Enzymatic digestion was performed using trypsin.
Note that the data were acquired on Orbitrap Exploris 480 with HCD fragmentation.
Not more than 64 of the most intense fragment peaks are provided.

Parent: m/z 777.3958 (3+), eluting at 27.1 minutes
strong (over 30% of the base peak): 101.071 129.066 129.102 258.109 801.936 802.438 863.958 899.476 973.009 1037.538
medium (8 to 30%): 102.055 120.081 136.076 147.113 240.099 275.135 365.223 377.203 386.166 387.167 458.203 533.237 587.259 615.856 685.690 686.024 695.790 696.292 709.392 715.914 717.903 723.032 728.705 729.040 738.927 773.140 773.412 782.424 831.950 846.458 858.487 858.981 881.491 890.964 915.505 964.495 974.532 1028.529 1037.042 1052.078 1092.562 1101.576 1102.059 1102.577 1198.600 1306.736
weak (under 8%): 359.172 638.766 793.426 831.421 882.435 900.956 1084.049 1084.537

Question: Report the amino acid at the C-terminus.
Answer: Lysine, written K.

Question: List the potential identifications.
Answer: {"GAEQFAYEQGFKKENLLTEK": "99%"}

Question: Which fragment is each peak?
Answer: 101.07 -> a2, 102.06 -> immonium E, 120.08 -> immonium F, 129.07 -> b2, 129.10 -> y1-H2O, 136.08 -> immonium Y, 147.11 -> y1, 240.10 -> b3-H2O, 258.11 -> b3, 377.20 -> y3, 386.17 -> b4, 533.24 -> b5, 709.39 -> y12-NH3++, 717.90 -> y12++, 773.41 -> y13-H2O++, 782.42 -> y13++, 846.46 -> y7, 863.96 -> y14++, 890.96 -> y15-NH3++, 899.48 -> y15++, 964.50 -> y16-NH3++, 973.01 -> y16++, 1028.53 -> y17-NH3++, 1037.04 -> y17++, 1037.54 -> y17++ isotope, 1092.56 -> y18-H2O++, 1306.74 -> y11

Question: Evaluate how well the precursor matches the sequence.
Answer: Expected m/z 777.3936; deviation +2.8 ppm.

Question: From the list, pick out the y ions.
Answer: y1, y3, y7, y11, y12, y13, y14, y15, y16 and y17.

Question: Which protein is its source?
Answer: N(4)-(Beta-N-acetylglucosaminyl)-L-asparaginase (Celly_1845, F0RC34, Cellulophaga lytica), residues 145 to 164.